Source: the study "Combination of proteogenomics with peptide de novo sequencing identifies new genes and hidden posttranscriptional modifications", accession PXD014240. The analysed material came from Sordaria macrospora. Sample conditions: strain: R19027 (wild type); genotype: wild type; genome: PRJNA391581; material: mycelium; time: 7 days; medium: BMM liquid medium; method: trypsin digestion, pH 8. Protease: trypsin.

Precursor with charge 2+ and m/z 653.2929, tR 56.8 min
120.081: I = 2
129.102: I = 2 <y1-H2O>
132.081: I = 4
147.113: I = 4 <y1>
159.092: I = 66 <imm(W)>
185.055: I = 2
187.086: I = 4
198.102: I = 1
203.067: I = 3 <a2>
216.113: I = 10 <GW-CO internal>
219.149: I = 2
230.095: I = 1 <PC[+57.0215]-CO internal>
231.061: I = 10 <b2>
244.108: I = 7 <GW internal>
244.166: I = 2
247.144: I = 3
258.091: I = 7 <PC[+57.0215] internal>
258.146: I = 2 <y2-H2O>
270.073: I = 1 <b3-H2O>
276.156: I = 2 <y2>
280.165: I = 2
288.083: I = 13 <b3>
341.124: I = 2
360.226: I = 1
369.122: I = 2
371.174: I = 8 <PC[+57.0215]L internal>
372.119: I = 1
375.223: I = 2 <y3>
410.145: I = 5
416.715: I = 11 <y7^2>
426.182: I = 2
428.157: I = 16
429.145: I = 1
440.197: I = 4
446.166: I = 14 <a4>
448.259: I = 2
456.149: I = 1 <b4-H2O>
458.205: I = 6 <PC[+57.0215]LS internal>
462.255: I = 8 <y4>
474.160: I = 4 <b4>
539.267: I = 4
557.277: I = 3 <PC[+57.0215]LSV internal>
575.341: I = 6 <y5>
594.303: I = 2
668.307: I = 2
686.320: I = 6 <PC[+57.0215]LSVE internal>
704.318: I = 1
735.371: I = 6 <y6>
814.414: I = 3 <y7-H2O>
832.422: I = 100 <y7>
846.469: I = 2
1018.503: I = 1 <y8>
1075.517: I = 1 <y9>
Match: DDGWPC[+57.0215]LSVEK
P(correct): 0.99
Formula: C56H84N14O20S
Calculated mass: 1304.5707 Da
Error: +0.4 ppm
Bond coverage: 9 of 10
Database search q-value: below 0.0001
Measured neutral mass: 1304.571 Da